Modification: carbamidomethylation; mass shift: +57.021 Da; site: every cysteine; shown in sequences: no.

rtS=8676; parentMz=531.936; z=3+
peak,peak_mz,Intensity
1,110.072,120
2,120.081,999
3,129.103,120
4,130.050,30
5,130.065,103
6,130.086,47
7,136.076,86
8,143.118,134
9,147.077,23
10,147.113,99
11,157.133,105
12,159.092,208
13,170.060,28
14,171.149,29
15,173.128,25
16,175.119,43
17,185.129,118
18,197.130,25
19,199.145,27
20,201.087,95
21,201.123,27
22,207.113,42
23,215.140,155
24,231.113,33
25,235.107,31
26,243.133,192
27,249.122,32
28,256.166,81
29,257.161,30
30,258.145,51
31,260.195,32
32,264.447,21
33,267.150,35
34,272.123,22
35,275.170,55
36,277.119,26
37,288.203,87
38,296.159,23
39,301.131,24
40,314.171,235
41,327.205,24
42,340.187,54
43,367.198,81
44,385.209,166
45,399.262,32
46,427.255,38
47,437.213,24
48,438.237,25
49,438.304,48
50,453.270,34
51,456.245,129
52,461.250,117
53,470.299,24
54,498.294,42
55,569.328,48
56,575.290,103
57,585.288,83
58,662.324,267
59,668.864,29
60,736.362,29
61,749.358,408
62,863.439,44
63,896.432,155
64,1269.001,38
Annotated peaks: 147.11 -> y1 +K | 275.17 -> y2 +Q | 461.25 -> y3 +W | 575.29 -> y4 +N | 662.32 -> y5 +S | 749.36 -> y6 +S | 896.43 -> y7 +F | 243.13 -> b2 +LE | 314.17 -> b3 +A | 427.26 -> b4 +L | 498.29 -> b5 +A | 569.33 -> b6 +A | 129.10 -> y1-H2O | 130.09 -> y1-NH3 | 257.16 -> y2-H2O | 258.15 -> y2-NH3 | 296.16 -> b3-H2O | 215.14 -> a2 | 399.26 -> a4 | 470.30 -> a5 | 157.13 -> internal-AL-CO | 185.13 -> internal-AL | 201.09 -> internal-EA | 207.11 -> internal-FS-CO | 235.11 -> internal-FS | 249.12 -> internal-EF-CO | 256.17 -> internal-ALA | 272.12 -> internal-AAE | 277.12 -> internal-EF | 301.13 -> internal-NW | 327.21 -> internal-ALAA | 385.21 -> internal-EALA | 120.08 -> immonium F | 159.09 -> immonium W
Interpretation: LEALAAEFSSNWQK
Reliability: confident
Mods: none; Formula: C72H108N18O23; Share of listed intensity explained: 73%; Neutral mass: 1592.786 Da

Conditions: This sample is of Homo sapiens origin. Recorded for this sample: material: peripheral blood mononuclear cell nuclear extract; treatment: none (nuclear proteome); extract: nuclear extract, FASP digest; method: label-free, SAX fractionation; fraction: SAX pH 4. Proteolytic enzyme: trypsin. Fragmentation was done with HCD.